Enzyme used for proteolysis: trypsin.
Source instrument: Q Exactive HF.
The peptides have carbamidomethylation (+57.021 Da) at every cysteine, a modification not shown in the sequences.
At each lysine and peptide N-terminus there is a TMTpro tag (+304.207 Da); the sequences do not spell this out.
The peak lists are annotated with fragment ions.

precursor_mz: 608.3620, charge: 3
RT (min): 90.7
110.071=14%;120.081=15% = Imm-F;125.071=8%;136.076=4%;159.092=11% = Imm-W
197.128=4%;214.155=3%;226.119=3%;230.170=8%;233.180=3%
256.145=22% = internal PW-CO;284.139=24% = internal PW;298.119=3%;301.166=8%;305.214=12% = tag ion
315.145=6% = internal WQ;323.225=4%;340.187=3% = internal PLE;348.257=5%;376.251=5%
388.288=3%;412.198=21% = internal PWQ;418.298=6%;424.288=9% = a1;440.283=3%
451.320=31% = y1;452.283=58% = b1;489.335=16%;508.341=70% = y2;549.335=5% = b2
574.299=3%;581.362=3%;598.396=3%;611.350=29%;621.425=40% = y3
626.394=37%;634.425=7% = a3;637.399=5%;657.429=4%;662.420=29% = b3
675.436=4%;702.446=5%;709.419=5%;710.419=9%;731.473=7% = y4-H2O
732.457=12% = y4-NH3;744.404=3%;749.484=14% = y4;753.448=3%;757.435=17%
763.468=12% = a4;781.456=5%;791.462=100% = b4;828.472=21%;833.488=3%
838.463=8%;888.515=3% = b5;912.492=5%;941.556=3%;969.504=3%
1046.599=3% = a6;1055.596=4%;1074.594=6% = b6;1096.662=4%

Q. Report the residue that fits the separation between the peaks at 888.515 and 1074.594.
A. For a gap of 186.079, the match is tryptophan (W), with residue mass 186.079.

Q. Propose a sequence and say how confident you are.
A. FPLEPWQIGK
Estimated confidence: very strong

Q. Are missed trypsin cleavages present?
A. Missed sites: 0.

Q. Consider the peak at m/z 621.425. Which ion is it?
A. The annotation at m/z 621.425 is y3, which stands for the last 3 residues (IGK), charge 1+.

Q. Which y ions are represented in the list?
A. y1, y2, y3 and y4.

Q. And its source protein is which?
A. D-dopachrome decarboxylase (Ddt, P80254), residues 101 to 110.